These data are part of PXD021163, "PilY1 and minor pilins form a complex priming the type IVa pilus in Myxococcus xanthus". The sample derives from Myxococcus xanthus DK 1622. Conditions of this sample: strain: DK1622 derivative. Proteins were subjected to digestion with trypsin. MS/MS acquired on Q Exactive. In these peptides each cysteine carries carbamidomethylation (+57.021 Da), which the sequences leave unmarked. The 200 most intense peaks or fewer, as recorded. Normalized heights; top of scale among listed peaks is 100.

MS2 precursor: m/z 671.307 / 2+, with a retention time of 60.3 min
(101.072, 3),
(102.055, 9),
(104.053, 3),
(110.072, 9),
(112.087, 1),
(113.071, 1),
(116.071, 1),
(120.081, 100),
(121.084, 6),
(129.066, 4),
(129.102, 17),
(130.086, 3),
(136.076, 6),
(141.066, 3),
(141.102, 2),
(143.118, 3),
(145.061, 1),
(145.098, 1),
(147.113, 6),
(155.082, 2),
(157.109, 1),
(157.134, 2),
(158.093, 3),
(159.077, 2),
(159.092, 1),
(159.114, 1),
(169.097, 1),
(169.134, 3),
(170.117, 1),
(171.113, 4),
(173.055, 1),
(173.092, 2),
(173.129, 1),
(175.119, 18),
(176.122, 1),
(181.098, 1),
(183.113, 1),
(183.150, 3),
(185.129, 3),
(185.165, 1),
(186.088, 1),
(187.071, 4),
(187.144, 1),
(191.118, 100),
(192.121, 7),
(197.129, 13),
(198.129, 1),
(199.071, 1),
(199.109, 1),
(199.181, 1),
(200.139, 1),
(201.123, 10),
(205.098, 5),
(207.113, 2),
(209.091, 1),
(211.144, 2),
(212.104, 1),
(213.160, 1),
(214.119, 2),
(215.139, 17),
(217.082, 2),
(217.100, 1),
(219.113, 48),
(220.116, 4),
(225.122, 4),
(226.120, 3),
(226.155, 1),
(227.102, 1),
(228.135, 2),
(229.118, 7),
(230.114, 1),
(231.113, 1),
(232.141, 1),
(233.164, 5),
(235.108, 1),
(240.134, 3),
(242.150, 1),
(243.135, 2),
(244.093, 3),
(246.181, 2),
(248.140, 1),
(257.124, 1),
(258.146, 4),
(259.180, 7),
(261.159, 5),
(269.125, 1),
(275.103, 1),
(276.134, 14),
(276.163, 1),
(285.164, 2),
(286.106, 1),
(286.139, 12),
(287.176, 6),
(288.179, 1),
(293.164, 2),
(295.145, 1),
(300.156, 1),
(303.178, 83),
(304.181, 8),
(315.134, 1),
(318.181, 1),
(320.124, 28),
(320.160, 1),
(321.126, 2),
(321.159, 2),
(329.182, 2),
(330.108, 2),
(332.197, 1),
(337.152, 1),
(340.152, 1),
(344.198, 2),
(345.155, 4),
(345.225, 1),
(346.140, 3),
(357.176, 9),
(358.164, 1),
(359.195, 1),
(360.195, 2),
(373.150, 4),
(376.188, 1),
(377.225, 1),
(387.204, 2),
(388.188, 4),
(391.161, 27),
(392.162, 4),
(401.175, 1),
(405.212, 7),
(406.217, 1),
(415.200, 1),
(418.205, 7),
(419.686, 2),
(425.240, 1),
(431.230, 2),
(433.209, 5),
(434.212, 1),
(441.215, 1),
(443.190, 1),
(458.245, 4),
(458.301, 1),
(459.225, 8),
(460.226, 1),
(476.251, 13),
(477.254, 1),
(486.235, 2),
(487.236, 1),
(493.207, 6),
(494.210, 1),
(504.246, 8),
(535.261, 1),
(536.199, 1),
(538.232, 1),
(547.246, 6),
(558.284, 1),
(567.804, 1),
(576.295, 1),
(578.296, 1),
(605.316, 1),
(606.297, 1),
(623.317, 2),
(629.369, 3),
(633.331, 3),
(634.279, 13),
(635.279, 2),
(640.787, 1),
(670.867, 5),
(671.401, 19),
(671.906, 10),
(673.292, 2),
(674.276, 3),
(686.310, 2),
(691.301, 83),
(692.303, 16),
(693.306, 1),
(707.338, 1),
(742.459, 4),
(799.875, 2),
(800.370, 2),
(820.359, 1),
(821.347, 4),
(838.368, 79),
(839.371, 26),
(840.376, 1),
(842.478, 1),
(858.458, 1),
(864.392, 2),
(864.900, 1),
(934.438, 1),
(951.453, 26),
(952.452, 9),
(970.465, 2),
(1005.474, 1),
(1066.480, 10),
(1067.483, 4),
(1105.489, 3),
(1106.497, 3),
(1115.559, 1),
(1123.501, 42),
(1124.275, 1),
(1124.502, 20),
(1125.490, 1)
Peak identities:
- y1 +R, 175.119
- y2 +Q, 303.178
- y3 +D, 418.205
- y4 +E, 547.246
- y5 +S, 634.279
- y6 +G, 691.301
- y7 +F, 838.368
- y7(2+), 419.686
- y8 +L, 951.453
- y9 +D, 1066.480
- y10 +G, 1123.501
- b2 +AF, 219.113
- b3 +G, 276.134
- b4 +D, 391.161
- b5 +L, 504.246
- y1-H2O, 157.109
- y1-NH3, 158.093
- y3-NH3, 401.175
- y6-H2O, 673.292
- y6-NH3, 674.276
- y6-H2O(2+), 337.152
- y7-H2O, 820.359
- y7-NH3, 821.347
- y10-H2O, 1105.489
- b4-H2O, 373.150
- b5-H2O, 486.235
- a2, 191.118
- a3, 248.140
- a5, 476.251
- int GS, 145.061
- int GD, 173.055
- int SE-H2O, 199.071
- int DL-CO, 201.123
- int FG, 205.098
- int SE, 217.082
- int DL, 229.118
- int LF-CO, 233.164
- int DQ, 244.093
- int LF, 261.159
- int GDL, 286.139
- int LFG, 318.181
- int FGD, 320.124
- int DLF, 376.188
- int LFGS, 405.212
- int FGDL, 433.209
- Q immonium, 101.072
- E immonium, 102.055
- R-NH3 immonium, 112.087
- F immonium, 120.081
- F immonium 13C, 121.084
- y1 13C, 176.122
- a2 13C, 192.121
- b2 13C, 220.116
- y2 13C, 304.181
- int FGD 13C, 321.126
- b4 13C, 392.162
- int LFGS 13C, 406.217
- int FGDL 13C, 434.212
- a5 13C, 477.254
- b5-H2O 13C, 487.236
- y5 13C, 635.279
- y6 13C, 692.303
- y6 13C2, 693.306
- y7 13C, 839.371
- y7 13C2, 840.376
- y8 13C, 952.452
- y9 13C, 1067.483
- y10-H2O 13C, 1106.497
- y10 13C, 1124.502
Possible identities:
1) AFGDLFGSEDQR, probability 99%
Modifications: none; Chemical formula: C58H84N16O21; Theoretical neutral mass: 1340.5997 Da; Intensity explained: 73%; Bond coverage: 10 of 11; Species: Myxococcus xanthus; Neutral mass: 1340.599 Da